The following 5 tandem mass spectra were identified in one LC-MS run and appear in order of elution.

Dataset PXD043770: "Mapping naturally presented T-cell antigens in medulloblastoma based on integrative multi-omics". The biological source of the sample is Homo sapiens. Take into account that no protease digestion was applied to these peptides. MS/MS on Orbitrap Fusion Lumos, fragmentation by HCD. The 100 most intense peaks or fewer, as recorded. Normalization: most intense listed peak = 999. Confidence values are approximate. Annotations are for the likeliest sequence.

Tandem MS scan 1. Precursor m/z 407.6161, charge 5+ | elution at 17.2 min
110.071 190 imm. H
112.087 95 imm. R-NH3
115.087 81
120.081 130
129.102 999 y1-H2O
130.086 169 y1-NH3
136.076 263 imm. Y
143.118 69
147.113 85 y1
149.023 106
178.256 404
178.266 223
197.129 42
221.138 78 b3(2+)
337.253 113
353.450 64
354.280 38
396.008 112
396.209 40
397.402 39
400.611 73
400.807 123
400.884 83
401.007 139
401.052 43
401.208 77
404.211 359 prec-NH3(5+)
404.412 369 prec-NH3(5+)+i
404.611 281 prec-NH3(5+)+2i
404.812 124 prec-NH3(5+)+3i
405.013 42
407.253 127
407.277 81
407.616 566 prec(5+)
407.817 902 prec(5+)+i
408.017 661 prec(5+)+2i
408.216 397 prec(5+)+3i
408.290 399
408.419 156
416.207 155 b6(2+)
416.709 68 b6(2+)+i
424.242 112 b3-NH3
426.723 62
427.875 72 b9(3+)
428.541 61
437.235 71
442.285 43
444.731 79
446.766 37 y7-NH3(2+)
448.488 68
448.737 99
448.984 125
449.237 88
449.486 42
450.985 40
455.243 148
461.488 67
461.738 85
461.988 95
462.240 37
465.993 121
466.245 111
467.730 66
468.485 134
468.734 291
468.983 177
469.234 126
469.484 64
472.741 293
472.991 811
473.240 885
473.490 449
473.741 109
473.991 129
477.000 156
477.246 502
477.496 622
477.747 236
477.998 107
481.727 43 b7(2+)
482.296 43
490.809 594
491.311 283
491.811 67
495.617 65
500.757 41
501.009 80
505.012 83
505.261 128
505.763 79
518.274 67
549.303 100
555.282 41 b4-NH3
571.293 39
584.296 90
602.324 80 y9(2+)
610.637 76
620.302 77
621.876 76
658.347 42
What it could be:
- RQRMMQMYRHKRANK: fairly high
Modifications: none | Share of listed intensity explained: 35%

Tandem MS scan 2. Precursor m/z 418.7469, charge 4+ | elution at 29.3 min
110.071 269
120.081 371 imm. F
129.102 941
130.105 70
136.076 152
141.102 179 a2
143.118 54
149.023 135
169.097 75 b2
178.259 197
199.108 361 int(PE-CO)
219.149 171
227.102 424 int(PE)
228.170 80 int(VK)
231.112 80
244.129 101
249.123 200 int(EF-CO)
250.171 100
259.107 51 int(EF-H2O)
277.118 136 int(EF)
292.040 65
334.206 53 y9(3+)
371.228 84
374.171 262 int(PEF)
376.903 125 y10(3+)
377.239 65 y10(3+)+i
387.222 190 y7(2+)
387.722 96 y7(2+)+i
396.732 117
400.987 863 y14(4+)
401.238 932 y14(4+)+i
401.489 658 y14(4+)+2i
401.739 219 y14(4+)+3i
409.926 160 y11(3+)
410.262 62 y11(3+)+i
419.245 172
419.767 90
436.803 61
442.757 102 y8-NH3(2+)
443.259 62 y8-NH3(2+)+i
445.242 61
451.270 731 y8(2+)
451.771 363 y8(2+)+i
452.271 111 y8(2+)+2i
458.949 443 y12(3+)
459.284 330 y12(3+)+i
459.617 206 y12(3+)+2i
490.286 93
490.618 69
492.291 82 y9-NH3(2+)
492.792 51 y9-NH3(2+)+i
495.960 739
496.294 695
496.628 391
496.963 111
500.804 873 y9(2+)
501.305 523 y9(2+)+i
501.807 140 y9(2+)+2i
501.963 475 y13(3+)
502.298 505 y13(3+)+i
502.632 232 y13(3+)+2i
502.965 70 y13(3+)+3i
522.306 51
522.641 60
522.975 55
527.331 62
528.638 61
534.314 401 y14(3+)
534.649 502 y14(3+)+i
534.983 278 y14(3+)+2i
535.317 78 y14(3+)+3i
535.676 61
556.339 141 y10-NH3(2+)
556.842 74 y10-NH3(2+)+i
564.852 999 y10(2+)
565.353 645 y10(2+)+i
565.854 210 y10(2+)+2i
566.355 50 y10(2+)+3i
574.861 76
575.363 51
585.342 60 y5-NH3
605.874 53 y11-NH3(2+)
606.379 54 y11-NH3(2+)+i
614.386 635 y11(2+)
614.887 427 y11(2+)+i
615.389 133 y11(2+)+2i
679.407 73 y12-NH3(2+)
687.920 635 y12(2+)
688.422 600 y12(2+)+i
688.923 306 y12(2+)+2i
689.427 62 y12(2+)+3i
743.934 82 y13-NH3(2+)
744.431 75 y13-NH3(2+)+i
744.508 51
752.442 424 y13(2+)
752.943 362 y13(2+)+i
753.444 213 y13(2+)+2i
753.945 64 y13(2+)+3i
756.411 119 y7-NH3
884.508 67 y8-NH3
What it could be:
- APEFVKVKGNLRRTG: high
Modifications: none | Share of listed intensity explained: 77%

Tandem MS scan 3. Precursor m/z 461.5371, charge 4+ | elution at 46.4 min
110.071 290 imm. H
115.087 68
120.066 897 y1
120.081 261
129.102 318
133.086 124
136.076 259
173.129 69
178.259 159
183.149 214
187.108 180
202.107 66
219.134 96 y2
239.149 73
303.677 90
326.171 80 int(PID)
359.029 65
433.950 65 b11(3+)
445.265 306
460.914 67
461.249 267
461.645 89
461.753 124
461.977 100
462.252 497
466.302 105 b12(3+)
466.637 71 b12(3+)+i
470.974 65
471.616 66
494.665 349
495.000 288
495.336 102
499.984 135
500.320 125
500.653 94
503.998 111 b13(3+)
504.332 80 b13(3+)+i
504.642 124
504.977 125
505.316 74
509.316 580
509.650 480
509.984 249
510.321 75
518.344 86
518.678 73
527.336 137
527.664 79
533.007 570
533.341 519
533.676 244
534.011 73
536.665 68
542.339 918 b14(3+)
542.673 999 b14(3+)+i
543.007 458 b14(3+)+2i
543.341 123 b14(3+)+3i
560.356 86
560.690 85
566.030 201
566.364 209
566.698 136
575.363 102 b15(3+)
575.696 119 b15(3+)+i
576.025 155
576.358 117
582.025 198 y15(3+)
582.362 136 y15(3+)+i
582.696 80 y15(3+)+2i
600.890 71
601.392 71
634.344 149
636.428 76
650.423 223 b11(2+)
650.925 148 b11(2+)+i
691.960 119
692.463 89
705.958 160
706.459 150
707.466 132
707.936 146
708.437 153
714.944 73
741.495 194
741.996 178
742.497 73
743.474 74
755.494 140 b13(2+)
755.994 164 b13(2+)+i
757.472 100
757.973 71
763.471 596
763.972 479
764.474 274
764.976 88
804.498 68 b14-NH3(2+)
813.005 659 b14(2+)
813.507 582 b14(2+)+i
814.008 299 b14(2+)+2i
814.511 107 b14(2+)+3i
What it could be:
- VPSRVIHIRKLPIDVT: high
Modifications: none | Share of listed intensity explained: 37%

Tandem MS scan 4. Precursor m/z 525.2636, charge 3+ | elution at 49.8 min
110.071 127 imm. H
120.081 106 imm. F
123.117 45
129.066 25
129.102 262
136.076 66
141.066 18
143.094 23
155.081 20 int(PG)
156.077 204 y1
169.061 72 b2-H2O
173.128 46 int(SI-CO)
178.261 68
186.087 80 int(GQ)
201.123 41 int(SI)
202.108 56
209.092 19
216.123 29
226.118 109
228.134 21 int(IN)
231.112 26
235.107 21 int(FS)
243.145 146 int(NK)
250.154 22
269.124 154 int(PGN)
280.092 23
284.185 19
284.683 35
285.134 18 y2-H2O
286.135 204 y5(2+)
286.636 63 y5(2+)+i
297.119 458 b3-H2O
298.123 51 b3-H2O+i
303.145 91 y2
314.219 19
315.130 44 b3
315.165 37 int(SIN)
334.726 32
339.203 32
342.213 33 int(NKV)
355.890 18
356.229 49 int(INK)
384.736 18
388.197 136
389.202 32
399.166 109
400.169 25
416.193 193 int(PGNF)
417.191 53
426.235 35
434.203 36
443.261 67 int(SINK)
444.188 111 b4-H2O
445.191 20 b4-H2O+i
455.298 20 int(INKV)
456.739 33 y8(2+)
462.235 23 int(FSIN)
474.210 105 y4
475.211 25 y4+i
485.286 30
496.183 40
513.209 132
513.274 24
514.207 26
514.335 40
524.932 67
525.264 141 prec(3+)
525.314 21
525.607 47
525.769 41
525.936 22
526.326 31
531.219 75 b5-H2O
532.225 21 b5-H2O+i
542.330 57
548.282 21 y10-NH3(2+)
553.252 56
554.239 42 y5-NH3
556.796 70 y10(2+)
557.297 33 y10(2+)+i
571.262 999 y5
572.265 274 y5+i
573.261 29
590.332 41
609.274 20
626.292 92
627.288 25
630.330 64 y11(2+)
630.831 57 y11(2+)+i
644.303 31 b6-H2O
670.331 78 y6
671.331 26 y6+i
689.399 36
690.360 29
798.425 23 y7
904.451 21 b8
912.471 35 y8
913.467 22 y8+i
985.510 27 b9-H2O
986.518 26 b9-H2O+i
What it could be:
- EGQFSINKVPGNFH: high
Modifications: none | Share of listed intensity explained: 68%

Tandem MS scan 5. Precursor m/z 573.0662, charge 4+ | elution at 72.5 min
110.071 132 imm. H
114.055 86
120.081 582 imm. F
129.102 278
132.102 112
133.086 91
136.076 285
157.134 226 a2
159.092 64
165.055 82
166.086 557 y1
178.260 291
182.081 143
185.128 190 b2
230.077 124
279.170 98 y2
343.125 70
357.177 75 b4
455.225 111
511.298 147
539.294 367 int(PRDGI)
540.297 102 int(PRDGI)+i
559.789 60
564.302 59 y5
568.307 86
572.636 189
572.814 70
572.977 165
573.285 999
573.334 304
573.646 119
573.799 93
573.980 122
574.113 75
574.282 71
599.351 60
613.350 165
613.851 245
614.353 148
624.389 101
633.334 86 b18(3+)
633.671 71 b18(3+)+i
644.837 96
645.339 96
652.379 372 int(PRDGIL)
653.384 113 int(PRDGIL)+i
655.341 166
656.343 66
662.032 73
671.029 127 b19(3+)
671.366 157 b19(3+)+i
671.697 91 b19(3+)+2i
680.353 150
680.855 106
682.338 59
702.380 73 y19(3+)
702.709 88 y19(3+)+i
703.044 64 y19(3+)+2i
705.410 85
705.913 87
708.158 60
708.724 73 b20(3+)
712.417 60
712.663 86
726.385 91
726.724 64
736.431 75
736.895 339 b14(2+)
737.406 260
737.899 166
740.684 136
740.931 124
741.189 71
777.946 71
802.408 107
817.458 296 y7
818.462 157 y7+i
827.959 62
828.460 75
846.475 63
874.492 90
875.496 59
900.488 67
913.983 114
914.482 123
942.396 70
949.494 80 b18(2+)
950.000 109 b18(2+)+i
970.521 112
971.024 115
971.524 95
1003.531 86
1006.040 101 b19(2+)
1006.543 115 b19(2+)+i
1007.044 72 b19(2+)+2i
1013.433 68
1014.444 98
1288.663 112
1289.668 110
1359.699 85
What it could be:
- LAGDIEHPRAIALDPRDGILF: high
Modifications: none | Share of listed intensity explained: 36%